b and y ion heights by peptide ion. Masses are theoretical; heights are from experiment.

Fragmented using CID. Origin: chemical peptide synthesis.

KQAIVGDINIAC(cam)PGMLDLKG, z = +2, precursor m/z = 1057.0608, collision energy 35
317.22 66 y(3)
328.20 25 b(3)
432.25 58 y(4)
441.28 78 b(4)
531.26 25 y(10)++
540.35 131 b(5)
545.33 70 y(5)
562.33 18 b(11)++
597.37 57 b(6)
642.34 39 b(12)++
676.37 48 y(6)
701.37 49 y(13)++
712.40 297 b(7)
719.38 31 b(14)++
733.39 84 y(7)
784.90 49 b(15)++
787.39 64 y(15)++
825.48 227 b(8)
830.44 999 y(8)
836.92 45 y(16)++
841.44 32 b(16)++
893.47 68 y(17)++
898.96 74 b(17)++
939.53 117 b(9)
955.50 106 b(18)++
990.47 422 y(9)
1019.54 434 b(19)++
1061.51 60 y(10)
1123.65 359 b(11)
1174.60 168 y(11)
1283.68 779 b(12)
1288.64 314 y(12)
1380.73 26 b(13)
1401.72 445 y(13)
1437.75 31 b(14)
1516.75 99 y(14)
1568.79 106 b(15)
1573.77 488 y(15)
1672.84 294 y(16)
1681.88 117 b(16)
1785.92 72 y(17)
1796.90 281 b(17)
1856.96 91 y(18)
1909.99 95 b(18)
1985.02 10 y(19)

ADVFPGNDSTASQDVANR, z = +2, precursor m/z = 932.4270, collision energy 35
286.14 18 b(3)
289.16 12 y(2)
360.20 40 y(3)
433.21 39 b(4)
459.27 31 y(4)
481.24 1 y(9)++
530.26 7 b(5)
574.29 46 y(5)
587.28 5 b(6)
667.80 2 y(13)++
701.33 15 b(7)
702.35 26 y(6)
716.33 999 y(14)++
789.86 293 y(15)++
816.35 17 b(8)
839.40 26 y(16)++
860.42 53 y(8)
896.91 5 y(17)++
903.38 18 b(9)
961.47 36 y(9)
1004.43 15 b(10)
1048.50 77 y(10)
1075.47 32 b(11)
1162.50 11 b(12)
1163.53 46 y(11)
1277.57 21 y(12)
1290.56 19 b(13)
1334.59 30 y(13)
1405.59 18 b(14)
1431.65 331 y(14)
1504.66 53 b(15)
1575.69 11 b(16)
1578.71 10 y(15)
1689.74 15 b(17)

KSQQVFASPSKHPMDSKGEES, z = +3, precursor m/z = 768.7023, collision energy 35
216.13 4 b(2)
235.09 23 y(2)
286.16 2 b(5)++
344.19 50 b(3)
364.14 4 y(3)
376.16 5 y(7)++
395.22 9 b(7)++
421.16 17 y(4)
438.73 11 b(8)++
472.25 17 b(4)
487.26 9 b(9)++
490.21 101 y(9)++
549.25 28 y(5)
558.73 338 y(10)++
571.32 103 b(5)
594.82 16 b(11)++
622.78 32 y(11)++
636.28 317 y(6)
663.35 183 b(12)++
666.30 26 y(12)++
711.88 32 b(13)++
714.82 153 y(13)++
718.39 110 b(6)
751.31 330 y(7)
758.34 71 y(14)++
777.40 55 b(14)++
789.43 96 b(7)
793.86 65 y(15)++
834.91 484 b(15)++
867.39 335 y(16)++
876.46 183 b(8)
878.43 96 b(16)++
882.35 74 y(8)
916.93 154 y(17)++
942.48 194 b(17)++
970.99 13 b(18)++
973.51 33 b(9)
979.40 999 y(9)
1035.51 164 b(19)++
1044.99 34 y(19)++
1060.54 60 b(10)
1088.50 353 y(20)++
1116.46 119 y(10)
1188.64 301 b(11)
1244.56 13 y(11)
1325.70 26 b(12)
1331.59 11 y(12)
1422.75 1 b(13)
1428.64 15 y(13)
1515.67 10 y(14)
1586.71 1 y(15)
1668.82 1 b(15)
1733.78 1 y(16)
1832.85 1 y(17)

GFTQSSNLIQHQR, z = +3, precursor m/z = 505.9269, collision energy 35
175.12 13 y(1)
205.10 110 b(2)
220.62 15 y(3)++
284.65 36 y(4)++
303.18 60 y(2)
306.14 96 b(3)
341.19 126 y(5)++
397.74 26 y(6)++
434.20 44 b(4)
440.24 132 y(3)
454.76 73 y(7)++
498.27 220 y(8)++
541.79 938 y(9)++
568.30 356 y(4)
605.82 590 y(10)++
607.30 20 b(11)++
608.27 21 b(6)
656.34 999 y(11)++
671.33 39 b(12)++
681.38 146 y(5)
722.31 8 b(7)
729.88 2 y(12)++
794.46 5 y(6)
835.39 13 b(8)
908.51 1 y(7)
948.48 4 b(9)
1076.54 1 b(10)
1082.57 1 y(9)

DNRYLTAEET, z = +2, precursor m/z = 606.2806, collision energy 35
230.08 16 b(2)
249.11 52 y(2)
378.15 63 y(3)
382.19 6 b(6)++
386.18 41 b(3)
417.71 5 b(7)++
449.19 94 y(4)
482.23 87 b(8)++
546.75 999 b(9)++
548.77 402 y(9)++
549.24 402 b(4)
550.24 330 y(5)
662.33 247 b(5)
663.32 232 y(6)
763.37 159 b(6)
826.38 28 y(7)
834.41 168 b(7)
963.45 199 b(8)
982.48 16 y(8)
1092.50 44 b(9)
1096.53 3 y(9)

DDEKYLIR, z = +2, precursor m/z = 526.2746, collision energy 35
175.12 110 y(1)
231.06 100 b(2)
282.68 6 y(4)++
288.20 133 y(2)
326.13 1 b(5)++
346.73 117 y(5)++
360.10 84 b(3)
401.29 353 y(3)
411.25 948 y(6)++
439.22 1 b(7)++
468.76 808 y(7)++
488.20 64 b(4)
564.35 999 y(4)
651.26 89 b(5)
692.45 316 y(5)
764.35 67 b(6)
821.49 90 y(6)
877.43 101 b(7)

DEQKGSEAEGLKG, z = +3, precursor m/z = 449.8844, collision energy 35
159.11 37 y(3)++
204.13 117 y(2)
245.08 139 b(2)
251.12 36 b(4)++
252.14 25 y(5)++
279.63 22 b(5)++
287.66 92 y(6)++
317.22 46 y(3)
323.15 28 b(6)++
352.18 54 y(7)++
373.14 185 b(3)
374.24 336 y(4)
387.67 249 b(7)++
395.70 122 y(8)++
423.19 497 b(8)++
424.21 999 y(9)++
487.71 114 b(9)++
488.26 141 y(10)++
501.23 105 b(4)
503.28 295 y(5)
552.29 544 y(11)++
572.76 585 b(11)++
574.32 327 y(6)
616.81 107 y(12)++
636.81 170 b(12)++
645.28 86 b(6)
703.36 35 y(7)
774.33 50 b(7)
790.39 4 y(8)
845.36 26 b(8)
847.42 17 y(9)
975.51 1 y(10)
1031.43 7 b(10)
1144.51 2 b(11)

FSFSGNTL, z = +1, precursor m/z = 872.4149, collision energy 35
347.19 12 y(3)
382.18 6 b(3)
404.21 16 y(4)
469.21 118 b(4)
491.25 237 y(5)
526.23 78 b(5)
638.31 660 y(6)
640.27 474 b(6)
725.35 61 y(7)
741.32 999 b(7)

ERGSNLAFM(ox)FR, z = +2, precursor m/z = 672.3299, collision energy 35
272.63 11 b(5)++
286.15 93 b(2)
322.19 80 y(2)
329.17 8 b(6)++
343.17 20 b(3)
344.17 5 y(5)++
430.20 34 b(4)
438.22 16 b(8)++
457.73 13 y(7)++
469.22 21 y(3)
501.25 9 y(8)++
511.74 24 b(9)++
544.25 87 b(5)
585.27 43 b(10)++
607.81 999 y(10)++
616.29 219 y(4)
657.33 134 b(6)
687.33 140 y(5)
728.37 273 b(7)
800.41 68 y(6)
875.44 186 b(8)
914.46 187 y(7)
1001.49 23 y(8)
1022.47 104 b(9)
1058.51 234 y(9)
1169.54 104 b(10)
1214.61 10 y(10)

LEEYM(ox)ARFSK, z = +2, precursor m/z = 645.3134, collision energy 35
234.14 57 y(2)
243.13 267 b(2)
304.68 13 y(5)++
372.18 165 b(3)
378.20 9 y(6)++
381.21 128 y(3)
455.21 21 b(7)++
459.73 151 y(7)++
524.25 999 y(8)++
528.74 11 b(8)++
535.24 58 b(4)
537.31 156 y(4)
572.26 61 b(9)++
588.77 327 y(9)++
608.35 281 y(5)
682.28 23 b(5)
753.31 19 b(6)
755.39 209 y(6)
909.41 156 b(7)
918.45 349 y(7)
1047.49 317 y(8)
1056.48 131 b(8)
1143.51 208 b(9)
1176.54 19 y(9)

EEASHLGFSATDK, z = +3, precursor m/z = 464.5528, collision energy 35
131.57 2 y(2)++
147.11 9 y(1)
217.62 42 y(4)++
259.09 12 b(2)
261.13 240 y(5)++
262.14 17 y(2)
330.13 1 b(3)
334.67 195 y(6)++
363.18 226 y(7)++
363.19 226 y(3)
417.16 7 b(4)
419.72 65 y(8)++
434.22 259 y(4)
436.20 30 b(8)++
479.72 7 b(9)++
488.25 154 y(9)++
515.24 6 b(10)++
521.26 423 y(5)
531.76 789 y(10)++
554.22 9 b(5)
567.28 999 y(11)++
623.27 5 b(12)++
631.80 3 y(12)++
667.30 1 b(6)
668.33 168 y(6)
724.33 1 b(7)
725.35 46 y(7)
838.43 11 y(8)
871.39 2 b(8)